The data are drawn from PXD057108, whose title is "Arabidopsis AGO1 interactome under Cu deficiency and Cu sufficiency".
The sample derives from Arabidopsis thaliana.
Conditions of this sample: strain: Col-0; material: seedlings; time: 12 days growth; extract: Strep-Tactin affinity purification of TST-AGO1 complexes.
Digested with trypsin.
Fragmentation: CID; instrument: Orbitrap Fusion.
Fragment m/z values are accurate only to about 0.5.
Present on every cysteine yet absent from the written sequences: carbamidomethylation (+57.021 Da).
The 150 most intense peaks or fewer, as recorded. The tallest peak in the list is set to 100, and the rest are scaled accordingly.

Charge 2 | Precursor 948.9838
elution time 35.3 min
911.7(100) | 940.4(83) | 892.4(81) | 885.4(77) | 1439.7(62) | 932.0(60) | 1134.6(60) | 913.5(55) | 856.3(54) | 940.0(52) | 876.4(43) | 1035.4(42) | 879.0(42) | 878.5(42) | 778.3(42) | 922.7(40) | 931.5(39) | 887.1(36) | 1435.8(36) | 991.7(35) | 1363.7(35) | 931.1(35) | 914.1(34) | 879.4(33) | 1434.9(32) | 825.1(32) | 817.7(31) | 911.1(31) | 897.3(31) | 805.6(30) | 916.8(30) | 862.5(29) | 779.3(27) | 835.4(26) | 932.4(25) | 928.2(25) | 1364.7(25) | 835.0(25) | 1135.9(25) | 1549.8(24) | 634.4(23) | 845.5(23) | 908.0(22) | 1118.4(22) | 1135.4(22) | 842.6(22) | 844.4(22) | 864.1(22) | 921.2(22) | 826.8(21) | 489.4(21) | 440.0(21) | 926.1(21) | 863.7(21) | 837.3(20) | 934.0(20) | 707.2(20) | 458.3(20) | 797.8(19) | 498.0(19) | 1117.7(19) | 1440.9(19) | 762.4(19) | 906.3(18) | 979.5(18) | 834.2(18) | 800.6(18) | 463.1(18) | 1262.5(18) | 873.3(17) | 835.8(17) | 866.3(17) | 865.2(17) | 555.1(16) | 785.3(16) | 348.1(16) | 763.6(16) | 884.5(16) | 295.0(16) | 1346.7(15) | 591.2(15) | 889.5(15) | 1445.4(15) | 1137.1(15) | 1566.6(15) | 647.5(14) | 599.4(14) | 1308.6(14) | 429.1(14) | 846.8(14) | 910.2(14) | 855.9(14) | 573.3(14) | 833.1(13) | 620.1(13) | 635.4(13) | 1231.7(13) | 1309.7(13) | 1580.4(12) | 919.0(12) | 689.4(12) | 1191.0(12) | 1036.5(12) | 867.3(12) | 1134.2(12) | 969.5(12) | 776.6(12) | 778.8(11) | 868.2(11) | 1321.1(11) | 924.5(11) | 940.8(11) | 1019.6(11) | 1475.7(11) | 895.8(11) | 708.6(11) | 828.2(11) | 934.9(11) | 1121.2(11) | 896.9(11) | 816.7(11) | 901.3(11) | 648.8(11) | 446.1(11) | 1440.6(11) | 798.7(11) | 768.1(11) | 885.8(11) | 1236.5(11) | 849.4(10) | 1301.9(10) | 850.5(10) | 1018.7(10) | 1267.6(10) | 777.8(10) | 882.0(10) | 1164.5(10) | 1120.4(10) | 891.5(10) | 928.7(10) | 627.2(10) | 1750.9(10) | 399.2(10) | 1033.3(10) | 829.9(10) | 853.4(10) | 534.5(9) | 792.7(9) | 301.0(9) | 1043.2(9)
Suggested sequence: SVTFVTKVEKAEDDSNK - 99%
Modifications: none
Calculated mass: 1895.9476 Da
Precursor error: +2.9 ppm
Explained intensity: 21%
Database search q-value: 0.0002
Order not shown by the fragments: S1-V2, F4-V5, E12-D13, S15-N16
Identified fragments:
* 940.4 = precursor-H2O++
* 1134.6 = y10
* 856.3 = y15++
* 1035.4 = y9
* 778.3 = y7
* 1435.8 = b13 M+1
* 991.7 = b9
* 1363.7 = y12
* 1434.9 = b13
* 805.6 = y14++
* 862.5 = b8
* 1364.7 = y12 M+1
* 1549.8 = b14
* 845.5 = b8-NH3
* 863.7 = b8 M+1
* 707.2 = y6
* 463.1 = y4
* 1262.5 = y11
* 348.1 = y3
* 1036.5 = y9 M+1
* 1750.9 = b16
* 534.5 = b5